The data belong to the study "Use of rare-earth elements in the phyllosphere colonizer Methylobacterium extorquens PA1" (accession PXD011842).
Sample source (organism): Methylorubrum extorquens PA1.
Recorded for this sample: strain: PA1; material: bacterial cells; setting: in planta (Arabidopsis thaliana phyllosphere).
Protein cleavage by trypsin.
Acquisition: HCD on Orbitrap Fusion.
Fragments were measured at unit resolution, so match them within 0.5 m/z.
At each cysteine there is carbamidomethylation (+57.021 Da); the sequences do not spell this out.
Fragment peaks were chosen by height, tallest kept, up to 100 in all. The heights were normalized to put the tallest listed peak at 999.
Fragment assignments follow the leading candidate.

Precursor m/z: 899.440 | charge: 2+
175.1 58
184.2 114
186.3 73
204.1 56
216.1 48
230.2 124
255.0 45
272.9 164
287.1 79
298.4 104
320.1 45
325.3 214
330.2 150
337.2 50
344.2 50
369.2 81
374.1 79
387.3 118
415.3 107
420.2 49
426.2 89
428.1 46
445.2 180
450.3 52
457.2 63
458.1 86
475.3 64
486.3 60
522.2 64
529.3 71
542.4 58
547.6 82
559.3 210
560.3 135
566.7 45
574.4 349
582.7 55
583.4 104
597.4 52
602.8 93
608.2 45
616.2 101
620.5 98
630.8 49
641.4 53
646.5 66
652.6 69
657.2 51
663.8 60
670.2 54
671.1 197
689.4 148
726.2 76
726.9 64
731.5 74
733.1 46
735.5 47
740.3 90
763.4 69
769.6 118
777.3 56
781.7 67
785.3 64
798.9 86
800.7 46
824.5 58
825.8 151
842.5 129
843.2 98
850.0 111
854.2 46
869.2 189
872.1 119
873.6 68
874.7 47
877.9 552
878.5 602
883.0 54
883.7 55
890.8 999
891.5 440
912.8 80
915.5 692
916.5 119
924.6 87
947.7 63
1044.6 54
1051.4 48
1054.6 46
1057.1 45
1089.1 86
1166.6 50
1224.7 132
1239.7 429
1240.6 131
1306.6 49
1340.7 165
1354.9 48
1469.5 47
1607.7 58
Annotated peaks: y1 at 175.1, b2-H2O at 184.2, b4 at 330.2, y4 at 445.2, b5 or y8^2 at 458.1, b6 at 559.3, y5 at 574.4, y11^2 at 620.5, y12^2 at 671.1, y6 at 689.4, y14^2 at 763.4, y15^2 at 798.9, y16^2 at 842.5, prec-H2O^2 at 890.8, y8 at 915.5, y8 13C at 916.5, b12 at 1224.7, y11 at 1239.7, y11 13C at 1240.6, y12 at 1340.7
Assignment: (+43.01)-ASAGQTPVKPEDEAQAR
Match confidence: 0.85
Next best: none of these (confidence 0.15)
Modifications: carbamylation on the N-terminus; Molecular formula: C73H120N24O29; Intensity explained: 38%; Backbone bonds with an ion: 11 of 16; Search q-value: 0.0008; Protein's organism: Methylorubrum extorquens; Neutral mass: 1796.865 Da; Order taken from the database: P7-K9, P10-E11, A14-A16